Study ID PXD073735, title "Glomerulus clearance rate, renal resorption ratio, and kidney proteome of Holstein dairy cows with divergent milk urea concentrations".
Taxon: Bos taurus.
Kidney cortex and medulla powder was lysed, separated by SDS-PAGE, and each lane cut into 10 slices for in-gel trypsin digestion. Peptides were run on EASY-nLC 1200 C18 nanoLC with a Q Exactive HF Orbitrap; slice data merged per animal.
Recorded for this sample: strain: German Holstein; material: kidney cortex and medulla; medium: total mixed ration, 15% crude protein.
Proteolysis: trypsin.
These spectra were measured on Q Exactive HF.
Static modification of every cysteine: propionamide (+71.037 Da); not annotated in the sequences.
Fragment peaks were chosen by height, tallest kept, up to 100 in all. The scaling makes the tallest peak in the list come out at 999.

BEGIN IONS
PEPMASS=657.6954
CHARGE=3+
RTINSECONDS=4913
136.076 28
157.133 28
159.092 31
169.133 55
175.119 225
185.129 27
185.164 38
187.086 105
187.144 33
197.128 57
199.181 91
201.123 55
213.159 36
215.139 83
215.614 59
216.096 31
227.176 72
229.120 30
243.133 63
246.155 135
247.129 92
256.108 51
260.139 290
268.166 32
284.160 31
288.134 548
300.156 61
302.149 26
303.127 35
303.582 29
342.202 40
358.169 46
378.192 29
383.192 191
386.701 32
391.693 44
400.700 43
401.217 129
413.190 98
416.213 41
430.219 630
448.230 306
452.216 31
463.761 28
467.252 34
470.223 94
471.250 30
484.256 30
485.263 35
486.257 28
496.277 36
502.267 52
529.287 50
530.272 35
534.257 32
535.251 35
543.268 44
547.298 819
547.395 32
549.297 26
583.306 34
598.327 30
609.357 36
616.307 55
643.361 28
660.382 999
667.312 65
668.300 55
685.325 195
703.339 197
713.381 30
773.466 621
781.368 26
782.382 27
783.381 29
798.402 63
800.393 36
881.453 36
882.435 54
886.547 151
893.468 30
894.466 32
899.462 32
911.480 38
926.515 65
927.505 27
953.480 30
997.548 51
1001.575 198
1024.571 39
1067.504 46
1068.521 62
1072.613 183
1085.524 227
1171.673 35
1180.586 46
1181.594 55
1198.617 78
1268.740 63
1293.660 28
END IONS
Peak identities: {"175.119": "y1 +R", "246.155": "y2 +A", "448.230": "y3 +W[Oxidation]", "547.298": "y4 +V", "660.382": "y5 +I", "773.466": "y6 +L", "886.547": "y7 +L", "1001.575": "y8 +D", "1072.613": "y9 +A", "1171.673": "y10 +V", "1268.740": "y11 +P", "288.134": "b2 +TW", "401.217": "b3 +I", "502.267": "b4 +T", "616.307": "b5 +N", "703.339": "b6 +S", "800.393": "b7 +P", "899.462": "b8 +V", "1085.524": "b10 +AD", "1198.617": "b11 +L", "430.219": "y3-H2O", "529.287": "y4-H2O", "530.272": "y4-NH3", "643.361": "y5-NH3", "926.515": "y16-H2O(2+)", "484.256": "b4-H2O", "685.325": "b6-H2O", "782.382": "b7-H2O", "881.453": "b8-H2O", "882.435": "b8-NH3", "953.480": "b9-NH3", "260.139": "a2", "169.133": "PV-CO internal", "185.164": "IV-CO internal", "187.144": "IT-CO internal", "197.128": "PV internal", "199.181": "LL-CO internal", "201.123": "DL-CO internal", "213.159": "IV internal", "215.139": "IT internal", "216.096": "TN internal", "227.176": "LL internal", "229.120": "DL internal", "268.166": "PVA internal", "284.160": "SPV internal", "300.156": "ADL internal", "302.149": "VW[Oxidation] internal", "303.127": "TNS internal", "342.202": "DLL internal", "383.192": "PVAD internal", "416.213": "ITNS internal", "496.277": "PVADL internal", "609.357": "PVADLL internal", "159.092": "imm W"}
Likeliest peptide: TWITNSPVADLLIVW[Oxidation]AR
How sure: 90%
Modifications: oxidation on W15 | Molecular formula: C92H143N23O25 | Intensity explained: 79% | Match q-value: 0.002 | Protein match: Glutaryl-CoA dehydrogenase, mitochondrial (GCDH, Q2KHZ9) | Protein positions: 211-227 | Taxon: Bos taurus